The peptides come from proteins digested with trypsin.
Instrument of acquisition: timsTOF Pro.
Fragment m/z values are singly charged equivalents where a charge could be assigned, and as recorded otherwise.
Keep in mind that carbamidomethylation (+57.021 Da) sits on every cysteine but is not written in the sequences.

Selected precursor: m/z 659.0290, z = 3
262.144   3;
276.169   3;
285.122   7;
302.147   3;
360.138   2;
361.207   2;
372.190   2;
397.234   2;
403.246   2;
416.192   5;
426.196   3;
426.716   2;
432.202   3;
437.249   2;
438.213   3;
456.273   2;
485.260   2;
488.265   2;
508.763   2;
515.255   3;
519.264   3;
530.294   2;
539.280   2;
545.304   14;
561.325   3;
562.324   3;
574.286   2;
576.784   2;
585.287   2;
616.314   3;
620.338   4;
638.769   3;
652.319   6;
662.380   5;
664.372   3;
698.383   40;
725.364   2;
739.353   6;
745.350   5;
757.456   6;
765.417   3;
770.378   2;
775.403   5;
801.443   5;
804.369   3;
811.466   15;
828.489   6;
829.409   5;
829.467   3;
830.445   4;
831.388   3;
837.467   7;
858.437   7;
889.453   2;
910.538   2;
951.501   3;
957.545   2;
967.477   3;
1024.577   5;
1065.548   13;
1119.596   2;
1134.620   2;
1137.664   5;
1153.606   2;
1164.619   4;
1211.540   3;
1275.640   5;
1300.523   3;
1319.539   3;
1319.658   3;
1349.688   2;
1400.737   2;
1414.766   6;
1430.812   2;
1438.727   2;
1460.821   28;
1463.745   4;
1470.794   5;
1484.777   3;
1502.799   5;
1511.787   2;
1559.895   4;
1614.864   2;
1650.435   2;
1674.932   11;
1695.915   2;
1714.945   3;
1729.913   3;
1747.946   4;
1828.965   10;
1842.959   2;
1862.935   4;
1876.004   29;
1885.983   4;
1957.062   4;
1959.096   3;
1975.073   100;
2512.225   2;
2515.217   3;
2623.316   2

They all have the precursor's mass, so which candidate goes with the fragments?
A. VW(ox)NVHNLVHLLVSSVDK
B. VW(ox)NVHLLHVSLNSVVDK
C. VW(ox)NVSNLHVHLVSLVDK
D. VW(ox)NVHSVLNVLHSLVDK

D, sequence VW(ox)NVHSVLNVLHSLVDK. Ion matches (b and y): 13 for A, 14 for B, 16 for C and 24 for D.

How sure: probable
What each peak is:
y2	262.144
b2	302.147
y3	361.207
y7-H2O^2	397.234
b3	416.192
HSVL internal	437.249
b4	515.255
y5	561.325
b5	652.319
y12^2	662.380
y6	698.383
b6	739.353
y7	811.466
y15^2	837.467
y8	910.538
b8	951.501
y9	1024.577
b9	1065.548
y10	1137.664
b10	1164.619
b12	1414.766
y13	1460.821
b13-NH3	1484.777
y14	1559.895
b14	1614.864
b15-H2O	1695.915
b16	1828.965
y16	1876.004
p	1975.073